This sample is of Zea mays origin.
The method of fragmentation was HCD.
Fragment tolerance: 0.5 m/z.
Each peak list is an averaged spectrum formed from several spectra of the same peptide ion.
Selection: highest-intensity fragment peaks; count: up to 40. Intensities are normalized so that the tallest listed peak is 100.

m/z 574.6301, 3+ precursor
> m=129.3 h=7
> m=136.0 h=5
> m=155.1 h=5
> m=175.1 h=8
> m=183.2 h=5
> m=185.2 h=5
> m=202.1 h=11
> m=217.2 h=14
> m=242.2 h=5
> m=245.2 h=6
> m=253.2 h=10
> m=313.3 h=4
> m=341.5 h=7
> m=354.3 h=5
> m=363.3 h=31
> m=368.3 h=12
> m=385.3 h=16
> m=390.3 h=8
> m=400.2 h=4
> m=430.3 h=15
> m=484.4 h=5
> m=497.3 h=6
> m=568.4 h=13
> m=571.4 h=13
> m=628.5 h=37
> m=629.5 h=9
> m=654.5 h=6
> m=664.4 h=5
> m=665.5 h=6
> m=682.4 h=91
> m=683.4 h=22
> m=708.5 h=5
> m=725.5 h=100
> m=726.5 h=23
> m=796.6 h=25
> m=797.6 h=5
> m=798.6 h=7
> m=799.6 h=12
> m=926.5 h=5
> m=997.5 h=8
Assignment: DHPFANPFAPGSVPLR
Probability correct: 0.99
Modified residues: none | Calculated mass: 1720.8685 Da | Matched intensity: 76%
Annotated peaks: 175.1 is y1 | 253.2 is b2 | 363.3 is y7(2+) | 368.3 is y3-17 | 385.3 is y3 | 484.4 is y4 | 497.3 is b4 | 568.4 is b5 | 571.4 is y5 | 628.5 is y6 | 629.5 is y6 M+1 | 664.4 is b6-18 | 682.4 is b6 | 683.4 is b6 M+1 | 708.5 is y7-17 | 725.5 is y7 | 726.5 is y7 M+1 | 796.6 is y8 | 797.6 is y8 M+1 | 926.5 is b8 | 997.5 is b9